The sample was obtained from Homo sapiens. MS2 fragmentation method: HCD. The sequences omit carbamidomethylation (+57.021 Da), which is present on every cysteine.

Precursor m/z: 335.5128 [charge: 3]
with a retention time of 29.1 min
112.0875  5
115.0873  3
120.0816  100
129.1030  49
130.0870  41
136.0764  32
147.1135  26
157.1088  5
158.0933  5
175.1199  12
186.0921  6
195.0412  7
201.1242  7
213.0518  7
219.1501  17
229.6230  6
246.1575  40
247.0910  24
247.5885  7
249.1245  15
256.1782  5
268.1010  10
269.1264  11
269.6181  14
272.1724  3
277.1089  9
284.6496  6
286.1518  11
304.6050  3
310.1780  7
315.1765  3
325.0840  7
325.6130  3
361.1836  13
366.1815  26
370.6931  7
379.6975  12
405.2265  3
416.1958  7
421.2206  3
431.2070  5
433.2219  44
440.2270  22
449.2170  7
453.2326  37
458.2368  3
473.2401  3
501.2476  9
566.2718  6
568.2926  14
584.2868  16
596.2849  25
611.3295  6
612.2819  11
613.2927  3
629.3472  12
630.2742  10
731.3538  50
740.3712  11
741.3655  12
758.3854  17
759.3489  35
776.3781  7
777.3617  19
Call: VFERYYK
Estimated confidence: confident
Other possibilities: none
Elemental formula: C49H69N11O12
Precursor error: +3.8 ppm
Bonds covered: 6 of 6
Source protein: Cullin-3 (CUL3, Q13618)
Protein positions: 427-433
Taxon: Homo sapiens
Observed mass: 1003.517 Da
Identified fragments: 112.0875 = imm. R-NH3, 120.0816 = imm. F, 129.1030 = y1-H2O, 130.0870 = y1-NH3, 136.0764 = imm. Y, 147.1135 = y1, 219.1501 = a2, 310.1780 = y2, 315.1765 = y4++, 370.6931 = y5-H2O++, 379.6975 = y5++, 431.2070 = ERY-H2O internal, 433.2219 = FER internal, 449.2170 = ERY internal, 453.2326 = y6++, 473.2401 = y3, 596.2849 = FERY internal, 611.3295 = y4-H2O, 612.2819 = ERYY internal, 629.3472 = y4, 740.3712 = y5-H2O, 741.3655 = y5-NH3, 758.3854 = y5